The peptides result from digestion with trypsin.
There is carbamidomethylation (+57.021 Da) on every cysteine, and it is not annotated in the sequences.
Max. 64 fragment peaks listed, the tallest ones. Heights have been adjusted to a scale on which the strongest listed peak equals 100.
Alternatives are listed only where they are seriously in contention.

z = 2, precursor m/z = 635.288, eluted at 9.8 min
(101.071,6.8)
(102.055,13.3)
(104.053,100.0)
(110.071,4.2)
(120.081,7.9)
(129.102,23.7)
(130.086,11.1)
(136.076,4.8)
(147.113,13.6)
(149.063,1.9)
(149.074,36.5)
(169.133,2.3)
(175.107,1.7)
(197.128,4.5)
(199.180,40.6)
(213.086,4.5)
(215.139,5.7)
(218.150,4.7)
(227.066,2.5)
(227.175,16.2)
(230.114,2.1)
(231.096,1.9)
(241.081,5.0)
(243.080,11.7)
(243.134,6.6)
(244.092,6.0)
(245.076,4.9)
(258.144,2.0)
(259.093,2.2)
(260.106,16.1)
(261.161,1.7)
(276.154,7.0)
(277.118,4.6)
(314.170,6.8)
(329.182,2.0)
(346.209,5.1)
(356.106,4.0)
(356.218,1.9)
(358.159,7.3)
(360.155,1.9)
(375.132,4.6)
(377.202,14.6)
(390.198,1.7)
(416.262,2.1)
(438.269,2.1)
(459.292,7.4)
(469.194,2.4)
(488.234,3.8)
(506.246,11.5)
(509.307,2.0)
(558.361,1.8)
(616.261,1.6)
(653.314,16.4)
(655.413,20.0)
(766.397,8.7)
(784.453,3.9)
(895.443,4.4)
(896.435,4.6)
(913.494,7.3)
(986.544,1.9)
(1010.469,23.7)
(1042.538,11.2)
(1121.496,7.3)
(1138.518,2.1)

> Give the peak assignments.
101.071 [imm. Q] | 102.055 [imm. E] | 104.053 [imm. M] | 120.081 [imm. F] | 129.102 [y1-H2O] | 130.086 [y1-NH3] | 147.113 [y1] | 213.086 [internal-ET-H2O] | 215.139 [internal-EL-CO] | 227.066 [internal-DE-H2O] | 231.096 [internal-ET] | 243.080 [b2-NH3] | 243.134 [internal-EL] | 244.092 [internal-QD] | 245.076 [internal-DE] | 258.144 [y2-H2O] | 260.106 [b2] | 261.161 [internal-LF] | 276.154 [y2] | 277.118 [internal-FE] | 358.159 [internal-DEL] | 375.132 [b3] | 377.202 [y3] | 488.234 [y4-H2O] | 506.246 [y4] | 653.314 [y5] | 766.397 [y6] | 895.443 [y7] | 1010.469 [y8] | 1121.496 [y9-NH3] | 1138.518 [y9]

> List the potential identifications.
MQDELFETEK, 0.99

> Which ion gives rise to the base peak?
m/z 104.053 is due to imm. M, that is, the immonium ion of methionine.

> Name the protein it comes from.
Exodeoxyribonuclease 7 small subunit (xseB, O26016, Helicobacter pylori), residues 1 to 10.

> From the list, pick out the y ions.
y1, y2, y3, y4, y5, y6, y7, y8 and y9.